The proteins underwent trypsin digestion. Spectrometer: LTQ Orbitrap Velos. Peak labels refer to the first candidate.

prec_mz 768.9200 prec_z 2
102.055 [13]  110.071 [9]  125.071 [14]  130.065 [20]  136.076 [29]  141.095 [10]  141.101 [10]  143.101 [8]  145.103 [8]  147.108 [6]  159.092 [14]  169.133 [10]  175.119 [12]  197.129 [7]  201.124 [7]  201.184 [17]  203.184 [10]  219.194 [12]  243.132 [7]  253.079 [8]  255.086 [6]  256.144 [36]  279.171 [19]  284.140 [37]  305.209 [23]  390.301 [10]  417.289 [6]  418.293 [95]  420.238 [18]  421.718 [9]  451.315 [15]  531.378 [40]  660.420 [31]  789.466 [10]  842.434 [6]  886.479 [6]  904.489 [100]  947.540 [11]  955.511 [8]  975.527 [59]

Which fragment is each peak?
279.17 = y2 +FL; 418.29 = b1 +(itraq8)-I; 531.38 = b2 +I; 660.42 = b3 +E; 789.47 = b4 +E; 904.49 = b5 +D; 975.53 = b6 +A; 886.48 = b5-H2O; 390.30 = a1; 243.13 = int(IE); 256.14 = int(PW-CO); 284.14 = int(PW); 102.06 = imm. E; 159.09 = imm. W; 305.21 = tag ion

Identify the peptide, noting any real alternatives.
(itraq8)-IIEEDAPWFL
ID confidence: high, 99%

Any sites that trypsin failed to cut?
There are none.